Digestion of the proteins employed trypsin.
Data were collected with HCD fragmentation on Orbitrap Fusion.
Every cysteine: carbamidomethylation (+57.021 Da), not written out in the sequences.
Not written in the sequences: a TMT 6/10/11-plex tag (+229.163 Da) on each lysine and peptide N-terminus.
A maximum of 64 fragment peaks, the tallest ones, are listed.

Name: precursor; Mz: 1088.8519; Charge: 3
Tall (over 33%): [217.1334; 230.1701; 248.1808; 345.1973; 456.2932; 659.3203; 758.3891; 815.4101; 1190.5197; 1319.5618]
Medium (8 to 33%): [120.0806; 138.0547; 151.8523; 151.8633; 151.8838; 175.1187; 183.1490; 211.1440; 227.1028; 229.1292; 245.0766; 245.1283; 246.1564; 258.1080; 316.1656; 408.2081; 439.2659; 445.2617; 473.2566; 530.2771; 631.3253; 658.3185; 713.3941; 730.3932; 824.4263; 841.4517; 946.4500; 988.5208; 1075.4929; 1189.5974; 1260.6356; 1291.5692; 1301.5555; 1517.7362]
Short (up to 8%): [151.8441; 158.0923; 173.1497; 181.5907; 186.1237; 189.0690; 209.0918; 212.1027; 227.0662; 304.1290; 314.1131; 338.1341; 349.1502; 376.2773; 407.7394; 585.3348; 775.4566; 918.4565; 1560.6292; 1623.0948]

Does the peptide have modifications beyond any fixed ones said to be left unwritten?
The answer is no.

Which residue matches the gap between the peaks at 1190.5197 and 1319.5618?
Gap of 129.0421 observed, consistent with residue mass 129.0426 for glutamate (E).

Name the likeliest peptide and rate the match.
DQGEVGMEDEPFALGAEASNFQQEPIAR, confident

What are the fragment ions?
m/z 659.3203: b4
m/z 815.4101: b6
m/z 456.2932: y4
m/z 217.1334: internal PF-CO
m/z 1190.5197: b9
m/z 1319.5618: b10
m/z 230.1701: intact tag
m/z 758.3891: b5
m/z 345.1973: b1
m/z 245.1283: internal PF
m/z 946.4500: b7
m/z 175.1187: y1
m/z 183.1490: internal PI-CO
m/z 631.3253: a4
m/z 473.2566: b2
m/z 120.0806: F immonium
m/z 316.1656: internal PFA
m/z 1189.5974: y10
m/z 1075.4929: b8
m/z 730.3932: a5
m/z 245.0766: internal ED
m/z 1291.5692: a10
m/z 713.3941: y6
m/z 439.2659: y4-NH3
m/z 841.4517: y7
m/z 530.2771: b3
m/z 1301.5555: b10-H2O
m/z 211.1440: internal PI
m/z 1260.6356: y11
m/z 988.5208: y8
m/z 1517.7362: y14
m/z 227.1028: internal EP
m/z 445.2617: a2
m/z 258.1080: internal QE
m/z 824.4263: y7-NH3
m/z 246.1564: y2
m/z 229.1292: y2-NH3
m/z 918.4565: a7
m/z 349.1502: internal SNF
m/z 585.3348: y5
m/z 227.0662: internal ED-H2O
m/z 189.0690: internal GM
m/z 158.0923: y1-NH3
m/z 209.0918: internal EP-H2O

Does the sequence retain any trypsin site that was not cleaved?
No site was missed.

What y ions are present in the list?
y1, y2, y4, y5, y6, y7, y8, y10, y11 and y14.

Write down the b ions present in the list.
b1, b2, b3, b4, b5, b6, b7, b8, b9 and b10.

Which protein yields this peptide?
Synaptopodin (Synpo, Q9Z327), residues 643 to 670.